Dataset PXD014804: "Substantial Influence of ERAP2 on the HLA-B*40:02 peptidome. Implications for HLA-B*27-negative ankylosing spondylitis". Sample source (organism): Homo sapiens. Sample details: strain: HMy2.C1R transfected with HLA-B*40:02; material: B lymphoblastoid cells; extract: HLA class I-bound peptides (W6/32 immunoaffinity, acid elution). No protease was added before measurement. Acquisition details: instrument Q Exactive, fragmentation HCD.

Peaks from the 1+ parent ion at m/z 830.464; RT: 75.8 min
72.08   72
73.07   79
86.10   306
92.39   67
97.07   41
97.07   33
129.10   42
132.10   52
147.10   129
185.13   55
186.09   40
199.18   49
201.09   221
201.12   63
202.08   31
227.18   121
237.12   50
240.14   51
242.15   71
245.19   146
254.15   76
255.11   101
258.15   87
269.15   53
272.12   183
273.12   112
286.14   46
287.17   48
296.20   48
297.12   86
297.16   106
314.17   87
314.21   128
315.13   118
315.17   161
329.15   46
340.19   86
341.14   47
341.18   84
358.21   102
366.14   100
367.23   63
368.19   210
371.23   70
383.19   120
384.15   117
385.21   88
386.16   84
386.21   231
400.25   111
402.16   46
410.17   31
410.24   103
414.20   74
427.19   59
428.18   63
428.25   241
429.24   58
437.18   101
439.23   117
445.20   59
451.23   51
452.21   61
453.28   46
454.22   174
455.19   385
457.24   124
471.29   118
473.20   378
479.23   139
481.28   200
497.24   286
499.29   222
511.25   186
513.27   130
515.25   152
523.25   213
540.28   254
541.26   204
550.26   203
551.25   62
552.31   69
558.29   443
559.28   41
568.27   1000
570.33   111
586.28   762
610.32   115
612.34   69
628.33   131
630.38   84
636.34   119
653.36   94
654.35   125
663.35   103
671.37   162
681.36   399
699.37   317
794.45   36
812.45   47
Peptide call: EKQEAIL
Reliability: possible, 55%
Runners-up: AEAGGSLLL, unlikely, 20%; EKQAEIL, unlikely, 10%
Another sequence also explains some of the peaks.
Fragment annotation (best match):
* 132.10 = y1
* 245.19 = y2
* 258.15 = b2
* 386.21 = b3
* 515.25 = b4
* 586.28 = b5
* 699.37 = b6
* 227.18 = y2-H2O
* 497.24 = b4-H2O
* 568.27 = b5-H2O
* 681.36 = b6-H2O
* 358.21 = a3
* 558.29 = a5
* 671.37 = a6
* 812.45 = parent-H2O
* 314.17 = internal-EAI
* 329.15 = internal-QEA
* 457.24 = internal-KQEA
* 86.10 = Imm-L/I